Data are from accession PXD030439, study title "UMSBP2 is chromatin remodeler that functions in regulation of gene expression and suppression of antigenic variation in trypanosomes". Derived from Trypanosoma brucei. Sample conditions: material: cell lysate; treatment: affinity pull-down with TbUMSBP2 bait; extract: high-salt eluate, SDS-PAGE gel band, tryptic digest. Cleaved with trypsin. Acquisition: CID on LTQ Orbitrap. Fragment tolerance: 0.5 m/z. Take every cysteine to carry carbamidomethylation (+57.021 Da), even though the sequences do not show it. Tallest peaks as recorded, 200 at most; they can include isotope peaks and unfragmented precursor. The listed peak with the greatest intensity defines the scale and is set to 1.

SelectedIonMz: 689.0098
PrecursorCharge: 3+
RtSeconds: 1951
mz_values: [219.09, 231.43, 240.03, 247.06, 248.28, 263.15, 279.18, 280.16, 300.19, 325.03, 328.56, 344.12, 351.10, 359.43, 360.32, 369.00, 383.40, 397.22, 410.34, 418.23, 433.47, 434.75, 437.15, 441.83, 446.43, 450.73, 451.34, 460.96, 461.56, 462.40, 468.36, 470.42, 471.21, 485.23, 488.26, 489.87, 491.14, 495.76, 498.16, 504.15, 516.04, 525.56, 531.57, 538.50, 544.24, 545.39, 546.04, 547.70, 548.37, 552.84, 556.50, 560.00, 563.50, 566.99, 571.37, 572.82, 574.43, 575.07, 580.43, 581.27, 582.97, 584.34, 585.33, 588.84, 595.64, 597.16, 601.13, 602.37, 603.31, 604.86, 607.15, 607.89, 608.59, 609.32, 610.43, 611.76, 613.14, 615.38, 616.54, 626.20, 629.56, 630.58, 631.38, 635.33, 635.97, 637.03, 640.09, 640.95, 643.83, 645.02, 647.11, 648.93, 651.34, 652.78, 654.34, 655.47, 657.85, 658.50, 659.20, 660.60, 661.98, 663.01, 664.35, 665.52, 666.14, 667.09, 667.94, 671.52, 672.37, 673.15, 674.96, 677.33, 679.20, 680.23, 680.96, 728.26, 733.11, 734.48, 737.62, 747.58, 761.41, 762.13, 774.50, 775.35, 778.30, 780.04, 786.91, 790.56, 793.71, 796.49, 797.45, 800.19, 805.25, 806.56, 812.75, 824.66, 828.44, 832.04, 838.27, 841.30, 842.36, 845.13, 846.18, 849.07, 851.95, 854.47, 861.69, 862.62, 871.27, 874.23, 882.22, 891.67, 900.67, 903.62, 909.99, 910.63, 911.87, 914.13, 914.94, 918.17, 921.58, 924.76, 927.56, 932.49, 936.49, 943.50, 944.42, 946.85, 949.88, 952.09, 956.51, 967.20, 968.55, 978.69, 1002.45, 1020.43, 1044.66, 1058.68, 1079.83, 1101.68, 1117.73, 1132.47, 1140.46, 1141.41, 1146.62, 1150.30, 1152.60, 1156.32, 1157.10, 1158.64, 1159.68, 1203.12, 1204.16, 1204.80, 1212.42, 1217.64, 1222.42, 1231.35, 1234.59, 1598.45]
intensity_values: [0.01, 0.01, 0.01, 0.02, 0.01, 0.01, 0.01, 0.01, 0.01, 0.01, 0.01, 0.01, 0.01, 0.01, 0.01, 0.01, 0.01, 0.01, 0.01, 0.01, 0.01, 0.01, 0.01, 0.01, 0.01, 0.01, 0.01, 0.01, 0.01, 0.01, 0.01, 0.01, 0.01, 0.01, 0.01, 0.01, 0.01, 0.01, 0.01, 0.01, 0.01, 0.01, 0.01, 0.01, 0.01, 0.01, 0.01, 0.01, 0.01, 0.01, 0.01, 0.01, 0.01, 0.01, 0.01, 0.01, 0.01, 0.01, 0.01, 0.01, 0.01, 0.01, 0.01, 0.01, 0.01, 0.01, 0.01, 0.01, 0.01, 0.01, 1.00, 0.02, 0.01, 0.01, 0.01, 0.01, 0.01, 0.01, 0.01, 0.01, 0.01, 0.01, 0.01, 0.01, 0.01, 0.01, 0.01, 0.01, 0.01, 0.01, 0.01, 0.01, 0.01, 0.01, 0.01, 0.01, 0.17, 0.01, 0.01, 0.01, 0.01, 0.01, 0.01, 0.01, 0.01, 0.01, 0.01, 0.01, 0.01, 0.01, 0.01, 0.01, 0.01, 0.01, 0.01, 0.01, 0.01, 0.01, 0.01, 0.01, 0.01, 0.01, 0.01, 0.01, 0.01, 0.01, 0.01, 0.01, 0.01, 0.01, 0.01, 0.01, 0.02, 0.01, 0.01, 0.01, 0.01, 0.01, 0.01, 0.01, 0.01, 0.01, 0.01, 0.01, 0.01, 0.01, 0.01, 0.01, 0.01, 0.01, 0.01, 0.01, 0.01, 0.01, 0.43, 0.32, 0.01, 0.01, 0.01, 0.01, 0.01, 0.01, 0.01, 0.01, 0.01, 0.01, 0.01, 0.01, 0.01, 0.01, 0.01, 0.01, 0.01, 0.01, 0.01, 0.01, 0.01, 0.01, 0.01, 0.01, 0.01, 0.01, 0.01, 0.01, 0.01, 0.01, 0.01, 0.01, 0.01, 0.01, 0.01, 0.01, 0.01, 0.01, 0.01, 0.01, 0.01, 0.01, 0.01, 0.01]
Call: FVPISGWQGDNMIEKSEK
Confidence in the match: about even
Observed mass: 2064.008 Da
Labelled peaks: 247.06 -> b2; 607.15 -> y16+++; 657.85 -> b12-H2O++; 805.25 -> y14++; 909.99 -> y16++